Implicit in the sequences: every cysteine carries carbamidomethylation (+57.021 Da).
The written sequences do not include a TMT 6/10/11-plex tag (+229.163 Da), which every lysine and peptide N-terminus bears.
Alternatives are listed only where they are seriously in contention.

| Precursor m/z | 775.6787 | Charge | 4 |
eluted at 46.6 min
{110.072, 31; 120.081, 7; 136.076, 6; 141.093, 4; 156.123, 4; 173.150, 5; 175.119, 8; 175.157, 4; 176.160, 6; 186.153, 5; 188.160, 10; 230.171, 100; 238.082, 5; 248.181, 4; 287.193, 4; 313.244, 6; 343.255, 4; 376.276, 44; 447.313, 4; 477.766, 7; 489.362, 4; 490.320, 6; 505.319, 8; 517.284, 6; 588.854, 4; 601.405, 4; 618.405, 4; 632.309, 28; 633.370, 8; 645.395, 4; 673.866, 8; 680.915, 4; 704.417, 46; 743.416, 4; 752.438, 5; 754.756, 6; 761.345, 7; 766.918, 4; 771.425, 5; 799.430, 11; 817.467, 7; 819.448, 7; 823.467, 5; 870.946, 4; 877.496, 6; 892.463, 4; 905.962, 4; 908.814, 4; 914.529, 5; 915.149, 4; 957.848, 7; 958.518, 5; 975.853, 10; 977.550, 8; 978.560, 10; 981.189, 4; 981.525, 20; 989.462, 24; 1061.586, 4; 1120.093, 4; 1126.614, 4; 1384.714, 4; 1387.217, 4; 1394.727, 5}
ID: GTEDELDKYSE(me)ALKDAQEK
Conf.: good
Chemical formula: C124[13C]16H227N27[15N]4O46 | Bond coverage: 15 of 18 | Order not shown by the fragments: T2-E3, L6-D7, Y9-S10
Annotation:
immonium Y: 136.076
whole tag: 230.171
b1: 287.193
y1: 376.276
y2: 505.319
b3: 517.284
y6^2+: 588.854
b4: 632.309
y3: 633.370
y7^2+: 645.395
b8^2+: 673.866
y8^2+: 680.915
y4: 704.417
y9^2+: 752.438
b5: 761.345
parent-NH3^4+: 771.425
b15^3+: 799.430
y5: 819.448
y15^3+: 823.467
y11^2+: 877.496
b12^2+: 905.962
b18^3+: 908.814
b7: 989.462

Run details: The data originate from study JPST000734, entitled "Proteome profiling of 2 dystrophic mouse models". The sample material stems from Mus musculus. Experimental condition: strain: C57BL/6 background; material: tibialis anterior muscle; health: mixed: healthy and Duchenne muscular dystrophy models; multiplexed genotypes: wild type, mdx, mdx52 (3 mice each); fraction: IEF fraction 37. Protein digestion was performed with trypsin. MS/MS on Q Exactive, fragmentation by HCD.